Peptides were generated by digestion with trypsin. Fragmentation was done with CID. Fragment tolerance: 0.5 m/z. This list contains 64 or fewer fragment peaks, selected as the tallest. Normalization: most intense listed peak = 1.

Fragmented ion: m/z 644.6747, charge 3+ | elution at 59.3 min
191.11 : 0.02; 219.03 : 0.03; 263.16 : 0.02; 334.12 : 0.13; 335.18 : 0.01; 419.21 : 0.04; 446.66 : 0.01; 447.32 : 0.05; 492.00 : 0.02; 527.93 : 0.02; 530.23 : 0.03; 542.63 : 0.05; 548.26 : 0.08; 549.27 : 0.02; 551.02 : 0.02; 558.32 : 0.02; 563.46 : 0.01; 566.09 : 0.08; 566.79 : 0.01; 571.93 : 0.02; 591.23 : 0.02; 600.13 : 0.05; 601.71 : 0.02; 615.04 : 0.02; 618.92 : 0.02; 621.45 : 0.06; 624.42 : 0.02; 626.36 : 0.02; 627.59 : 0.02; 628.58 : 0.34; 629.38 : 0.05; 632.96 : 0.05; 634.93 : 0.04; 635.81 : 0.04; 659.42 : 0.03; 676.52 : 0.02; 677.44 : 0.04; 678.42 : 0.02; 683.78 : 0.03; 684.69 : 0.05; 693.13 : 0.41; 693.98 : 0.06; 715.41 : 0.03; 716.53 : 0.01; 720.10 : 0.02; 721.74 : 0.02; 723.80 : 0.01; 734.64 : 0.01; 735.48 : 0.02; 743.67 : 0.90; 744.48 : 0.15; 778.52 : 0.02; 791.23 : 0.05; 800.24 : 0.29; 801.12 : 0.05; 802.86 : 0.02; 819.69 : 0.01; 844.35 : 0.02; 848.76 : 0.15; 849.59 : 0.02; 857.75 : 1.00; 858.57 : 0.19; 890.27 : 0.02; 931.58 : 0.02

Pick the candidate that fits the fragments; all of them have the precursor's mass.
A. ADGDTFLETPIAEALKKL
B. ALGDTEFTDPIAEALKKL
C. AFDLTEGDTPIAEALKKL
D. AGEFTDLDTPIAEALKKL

C

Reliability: 99%
Fragment assignments: y10(2+) = 542.63; y11(2+) = 600.13; y12(2+) = 628.58; y13(2+) = 693.13; y14(2+) = 743.67; y15(2+) = 800.24; y16(2+) = 857.75; b2 = 219.03; b3 = 334.12; b4 = 447.32; b5 = 548.26; b6 = 677.44; y16-18(2+) = 848.76; b5-18 = 530.23; b6-18 = 659.42; a2 = 191.11; b5 13C = 549.27; b6 13C = 678.42